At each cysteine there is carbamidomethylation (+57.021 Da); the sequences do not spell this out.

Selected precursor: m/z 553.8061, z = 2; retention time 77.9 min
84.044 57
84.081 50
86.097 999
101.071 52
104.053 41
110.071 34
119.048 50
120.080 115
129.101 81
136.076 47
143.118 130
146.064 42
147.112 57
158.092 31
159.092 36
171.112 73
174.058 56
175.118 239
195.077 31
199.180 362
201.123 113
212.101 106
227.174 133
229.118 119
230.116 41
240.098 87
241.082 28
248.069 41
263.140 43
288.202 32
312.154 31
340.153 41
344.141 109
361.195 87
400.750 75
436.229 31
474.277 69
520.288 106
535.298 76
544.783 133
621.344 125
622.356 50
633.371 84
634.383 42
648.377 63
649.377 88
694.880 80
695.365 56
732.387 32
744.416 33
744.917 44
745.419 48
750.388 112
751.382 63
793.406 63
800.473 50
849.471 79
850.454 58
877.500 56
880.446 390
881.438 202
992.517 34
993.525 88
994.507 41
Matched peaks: 175.118 y1, 288.202 y2, 520.288 y4, 633.371 y5, 793.406 y6, 880.446 y7, 993.525 y8, 227.174 b2, 158.092 y1-NH3, 199.180 a2, 201.123 int LS, 248.069 int SC, 86.097 immonium L/I, 104.053 immonium M
Sequence: ILSCLTMLR (99%)
Modified residues: only the fixed ones
Formula: C47H87N13O13S2
Matched intensity: 45%
Bonds covered: 7 of 8
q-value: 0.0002
Protein: Protein SDA1 (SDA1, P53313)
Observed mass: 1105.598 Da

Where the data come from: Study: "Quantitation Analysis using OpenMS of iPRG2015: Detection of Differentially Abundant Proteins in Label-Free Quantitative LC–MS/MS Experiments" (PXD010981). The sample is from Saccharomyces cerevisiae. The protein sample was treated with trypsin for digestion. Spectra from Q Exactive, fragmentation method HCD.